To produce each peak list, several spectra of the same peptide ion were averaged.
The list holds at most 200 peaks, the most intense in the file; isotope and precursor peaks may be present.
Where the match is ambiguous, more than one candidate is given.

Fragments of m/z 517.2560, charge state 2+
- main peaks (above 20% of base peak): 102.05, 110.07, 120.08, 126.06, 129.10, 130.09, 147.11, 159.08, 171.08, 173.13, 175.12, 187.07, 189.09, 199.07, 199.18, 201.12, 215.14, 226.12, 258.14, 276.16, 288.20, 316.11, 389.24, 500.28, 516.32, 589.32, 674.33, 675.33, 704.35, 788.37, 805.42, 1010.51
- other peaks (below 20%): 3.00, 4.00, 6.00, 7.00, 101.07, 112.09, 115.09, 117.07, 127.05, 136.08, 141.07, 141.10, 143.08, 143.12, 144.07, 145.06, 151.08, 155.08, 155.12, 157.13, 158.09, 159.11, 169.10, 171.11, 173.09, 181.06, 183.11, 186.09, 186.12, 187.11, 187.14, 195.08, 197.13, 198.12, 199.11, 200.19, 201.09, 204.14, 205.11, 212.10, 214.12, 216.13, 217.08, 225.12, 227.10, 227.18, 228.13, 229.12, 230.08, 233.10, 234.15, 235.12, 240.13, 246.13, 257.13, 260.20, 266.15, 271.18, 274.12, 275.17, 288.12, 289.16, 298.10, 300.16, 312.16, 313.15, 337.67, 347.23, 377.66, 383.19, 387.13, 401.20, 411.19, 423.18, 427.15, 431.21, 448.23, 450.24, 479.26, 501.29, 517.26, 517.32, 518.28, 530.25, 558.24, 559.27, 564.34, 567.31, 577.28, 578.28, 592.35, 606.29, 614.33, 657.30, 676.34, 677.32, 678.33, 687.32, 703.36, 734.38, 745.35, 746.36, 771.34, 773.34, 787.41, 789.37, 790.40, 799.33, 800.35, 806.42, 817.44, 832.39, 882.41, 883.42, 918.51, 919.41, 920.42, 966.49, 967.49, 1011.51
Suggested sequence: ESLN[Deamidated]AELEK
Probability: 0.99
Alternatives: none close
Modifications: deamidation on N4 | Elemental formula: C43H72N10O19 | Backbone bonds with an ion: 6 of 8 | From protein: Serine/threonine kinase YeaG (yeaG, P0ACY3) | Residues: 531-539 | Residues whose order the peaks leave open: E1-S2, A5-E6
Fragment annotation: a1 (102.05) | y1-H2O (129.10) | y1-NH3 (130.09) | y1 (147.11) | a2 (189.09) | b2-H2O (199.07) | b2 (217.08) | y2-H2O (258.14) | y2 (276.16) | int. N[Deamidated]AE-H2O (298.10) | int. LN[Deamidated]A (300.16) | b3-H2O (312.16) | int. N[Deamidated]AE (316.11) | y3 (389.24) | precursor²⁺ (517.26) | y5 (589.32) | y6-NH3 (687.32) | y6 (704.35) | y7 (817.44)

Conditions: This one is from Escherichia coli. The data were collected using HCD fragmentation.